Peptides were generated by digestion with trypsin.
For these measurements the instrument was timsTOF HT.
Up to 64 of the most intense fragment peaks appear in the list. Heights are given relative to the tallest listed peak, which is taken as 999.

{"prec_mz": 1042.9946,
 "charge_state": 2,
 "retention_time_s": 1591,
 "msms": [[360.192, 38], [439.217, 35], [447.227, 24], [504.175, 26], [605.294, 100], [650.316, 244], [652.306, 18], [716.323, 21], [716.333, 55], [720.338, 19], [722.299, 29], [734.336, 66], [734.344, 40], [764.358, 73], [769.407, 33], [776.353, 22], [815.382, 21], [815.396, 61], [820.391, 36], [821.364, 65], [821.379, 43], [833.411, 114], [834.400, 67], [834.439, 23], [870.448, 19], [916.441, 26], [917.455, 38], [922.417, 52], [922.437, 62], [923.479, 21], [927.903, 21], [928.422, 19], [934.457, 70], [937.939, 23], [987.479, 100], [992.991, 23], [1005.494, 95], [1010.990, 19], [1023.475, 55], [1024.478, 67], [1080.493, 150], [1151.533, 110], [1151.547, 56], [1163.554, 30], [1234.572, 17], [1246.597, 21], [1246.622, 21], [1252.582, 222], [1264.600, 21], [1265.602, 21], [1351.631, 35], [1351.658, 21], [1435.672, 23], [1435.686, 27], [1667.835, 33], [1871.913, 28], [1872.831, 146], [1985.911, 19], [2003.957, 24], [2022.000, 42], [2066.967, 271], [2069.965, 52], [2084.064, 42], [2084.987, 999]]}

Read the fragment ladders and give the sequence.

The neutral mass is 2083.975 Da for the 2+ precursor at m/z 1042.9946.

y ions read from the C-terminal end; the starting point is water plus a proton (19.018):
y? 439.217: +420.199 = unidentified residues
y? 650.316: +211.099 = a gap consistent with N + P
y? 764.358: +114.042 = N
y? 821.379: +57.021 = G
y? 922.417: +101.038 = T
y? 1023.475: +101.058 = T
y? 1080.493: +57.018 = G
y? 1151.533: +71.040 = A
y? 1252.582: +101.049 = T
y? 1351.658: +99.076 = V
y? 1872.831: +521.173 = unidentified residues
y? 1985.911: +113.080 = L/I
From: last y ion; to: whole peptide (MH+); difference: 99.07 = V

b series, reading in from the N-terminus, initial value a proton (1.007):
b? 360.192: +359.185 = unidentified residues
b? 447.227: +87.035 = S
b? 605.294: +158.067 = a gap consistent with A + S, or G + T
b? 734.336: +129.042 = E
b? 833.411: +99.075 = V
b? 934.457: +101.046 = T
b? 1005.494: +71.037 = A
b? 1163.554: +158.060 = a gap consistent with A + S, or G + T
b? 1264.600: +101.046 = T
b? 1435.672: +171.072 = a gap consistent with G + N

Between the cleavages of b 360.192 and y 1872.831, by the precursor mass: 147.03 = M(+15.99)

These steps get as far as VLM[Oxidation]S[158.067]EVTAGTTGN[211.099][420.199], leaving the gaps open. Mass does not tell L from I, so L stands for either.

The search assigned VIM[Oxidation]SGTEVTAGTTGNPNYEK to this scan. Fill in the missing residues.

158.067 Da is GT, whose residues add up to 158.069.
211.099 Da is PN, whose residues add up to 211.096.
420.199 Da is YEK, whose residues add up to 420.201.
Calculated mass 2083.973 Da; observed 2083.975 Da.

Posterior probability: 99%
Peak labels: {"360.192": "b3", "439.217": "y3", "447.227": "b4", "605.294": "b6", "650.316": "y5", "716.333": "b7-18", "734.336": "b7", "764.358": "y6", "769.407": "b8-64", "815.396": "b8-18", "821.379": "y7", "833.411": "b8", "916.441": "b9-18", "922.417": "y8", "927.903": "y18-18^2", "934.457": "b9", "987.479": "b10-18", "1005.494": "b10", "1010.990": "precursor-64^2", "1023.475": "y9", "1024.478": "y9+i", "1080.493": "y10", "1151.533": "y11", "1163.554": "b12", "1234.572": "y12-18", "1246.597": "b13-18", "1252.582": "y12", "1264.600": "b13", "1265.602": "b13+i", "1351.658": "y13", "1435.672": "b15", "1872.831": "y18", "1985.911": "y19", "2084.987": "precursor"}